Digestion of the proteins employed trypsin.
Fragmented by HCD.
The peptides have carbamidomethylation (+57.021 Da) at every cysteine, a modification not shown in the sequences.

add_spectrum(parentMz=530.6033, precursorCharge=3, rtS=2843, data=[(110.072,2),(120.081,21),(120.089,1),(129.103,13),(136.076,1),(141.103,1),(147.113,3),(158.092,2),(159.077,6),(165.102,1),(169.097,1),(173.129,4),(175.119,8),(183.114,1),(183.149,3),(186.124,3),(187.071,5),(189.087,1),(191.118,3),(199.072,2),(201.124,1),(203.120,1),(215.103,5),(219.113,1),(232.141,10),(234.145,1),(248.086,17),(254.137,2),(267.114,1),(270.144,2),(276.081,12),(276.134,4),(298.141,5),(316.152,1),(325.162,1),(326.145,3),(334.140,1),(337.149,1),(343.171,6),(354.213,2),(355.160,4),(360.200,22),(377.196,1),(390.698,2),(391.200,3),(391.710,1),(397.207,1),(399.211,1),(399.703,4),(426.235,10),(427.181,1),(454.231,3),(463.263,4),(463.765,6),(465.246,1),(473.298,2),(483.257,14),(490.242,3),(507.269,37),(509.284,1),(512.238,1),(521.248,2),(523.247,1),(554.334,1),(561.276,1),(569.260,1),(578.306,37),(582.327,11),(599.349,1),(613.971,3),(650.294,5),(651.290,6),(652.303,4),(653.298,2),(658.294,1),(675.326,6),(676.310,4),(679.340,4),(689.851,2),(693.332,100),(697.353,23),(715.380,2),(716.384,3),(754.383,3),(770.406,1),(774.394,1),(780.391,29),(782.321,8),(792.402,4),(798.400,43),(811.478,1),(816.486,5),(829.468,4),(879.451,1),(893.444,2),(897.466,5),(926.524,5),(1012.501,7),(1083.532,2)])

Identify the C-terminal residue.
R, arginine.

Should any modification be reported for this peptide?
No, nothing to report.

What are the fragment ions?
175.119 is y1 | 232.141 is y2 | 360.200 is y3 | 507.269 is y4 | 254.137 is y4²⁺ | 578.306 is y5 | 693.332 is y6 | 792.402 is y7 | 893.444 is y8 | 186.124 is b2 | 354.213 is b4 | 483.257 is b5 | 582.327 is b6 | 697.353 is b7 | 798.400 is b8 | 399.703 is b8²⁺ | 897.466 is b9 | 1012.501 is b10 | 1083.532 is b11 | 158.092 is y1-NH3 | 343.171 is y3-NH3 | 490.242 is y4-NH3 | 561.276 is y5-NH3 | 675.326 is y6-H2O | 676.310 is y6-NH3 | 774.394 is y7-H2O | 169.097 is b2-NH3 | 465.246 is b5-H2O | 679.340 is b7-H2O | 780.391 is b8-H2O | 390.698 is b8-H2O²⁺ | 879.451 is b9-H2O | 554.334 is a6 | 770.406 is a8 | 159.077 is internal DA-CO | 173.129 is internal TV-CO | 183.114 is internal TV-H2O | 187.071 is internal DA | 191.118 is internal AF-CO | 201.124 is internal TV | 215.103 is internal VD | 219.113 is internal AF | 276.134 is internal FQ | 298.141 is internal PAE | 316.152 is internal VDT | 334.140 is internal DAF | 355.160 is internal GPAE | 397.207 is internal PAEV | 512.238 is internal PAEVD | 120.081 is imm. F

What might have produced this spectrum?
KGPAEVDTVDAFQGR
Certainty: confident